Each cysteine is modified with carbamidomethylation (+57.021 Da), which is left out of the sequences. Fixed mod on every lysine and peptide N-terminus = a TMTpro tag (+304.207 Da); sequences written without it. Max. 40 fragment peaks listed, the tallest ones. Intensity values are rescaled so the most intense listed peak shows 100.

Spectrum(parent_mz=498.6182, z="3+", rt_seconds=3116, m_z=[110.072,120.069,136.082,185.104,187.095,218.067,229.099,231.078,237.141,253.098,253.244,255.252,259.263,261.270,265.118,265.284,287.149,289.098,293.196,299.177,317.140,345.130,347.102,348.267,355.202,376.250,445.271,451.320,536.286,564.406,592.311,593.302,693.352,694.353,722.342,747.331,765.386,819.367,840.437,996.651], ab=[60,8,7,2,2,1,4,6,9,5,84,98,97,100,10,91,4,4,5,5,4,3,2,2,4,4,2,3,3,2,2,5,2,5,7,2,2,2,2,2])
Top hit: ACGEAHLK
Confidence: 0.90
PTMs: only the fixed ones; Elemental formula: C52[13C]14H110N14[15N]4O18S; Calculated mass: 1492.8317 Da; Mass error: +0.7 ppm; Backbone bonds with an ion: 6 of 7; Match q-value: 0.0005; Measured neutral mass: 1492.833 Da
Peak labels: 110.072 imm. H, 722.342 b4+, 694.353 a4+, 593.302 b3+, 376.250 b1+, 451.320 y1+, 536.286 b2+, 564.406 y2+

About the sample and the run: Sample from Cricetulus griseus. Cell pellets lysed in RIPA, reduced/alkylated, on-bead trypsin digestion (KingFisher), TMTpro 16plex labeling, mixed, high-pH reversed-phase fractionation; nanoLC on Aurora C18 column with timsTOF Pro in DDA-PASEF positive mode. The sample: run type: fraction series; strain: CHO-K1 GS; material: cells; extract: tryptic peptides, high pH reversed-phase fraction; fraction: fraction 3. Proteolytic enzyme: trypsin. Data acquired on timsTOF Pro.